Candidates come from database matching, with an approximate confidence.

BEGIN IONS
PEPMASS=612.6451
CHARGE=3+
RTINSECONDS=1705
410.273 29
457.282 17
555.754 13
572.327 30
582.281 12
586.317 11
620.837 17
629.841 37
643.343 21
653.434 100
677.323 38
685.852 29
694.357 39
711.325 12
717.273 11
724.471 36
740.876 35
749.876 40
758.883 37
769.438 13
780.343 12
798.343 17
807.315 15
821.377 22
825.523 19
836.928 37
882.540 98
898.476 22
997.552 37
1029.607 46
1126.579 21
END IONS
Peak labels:
mz,ion
653.43,y6
724.47,y7
825.52,y8
882.54,y9
1029.61,y10
572.33,y11^2+
629.84,y12^2+
694.36,y13^2+
758.88,y14^2+
836.93,y16^2+
807.32,b7
620.84,y12-H2O^2+
685.85,y13-NH3^2+
749.88,y14-H2O^2+
410.27,int(APLK)
Hits:
1. YGVEEN[Deamidated]NFGTAPLKAPK - 0.70
2. YGVEENN[Deamidated]FGTAPLKAPK - 0.25
Same sequence; the site is what is uncertain.

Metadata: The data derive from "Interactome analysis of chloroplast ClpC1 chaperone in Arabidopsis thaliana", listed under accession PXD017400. Organism(s): Arabidopsis thaliana. Strep-Tactin XT affinity purification, SDS-PAGE, 6 gel slices per lane, in-gel trypsin digestion, nanoLC C18 100 min gradient, Q Exactive data-dependent MS/MS. The proteins had been digested by trypsin. Tandem mass spectra were obtained on Q Exactive.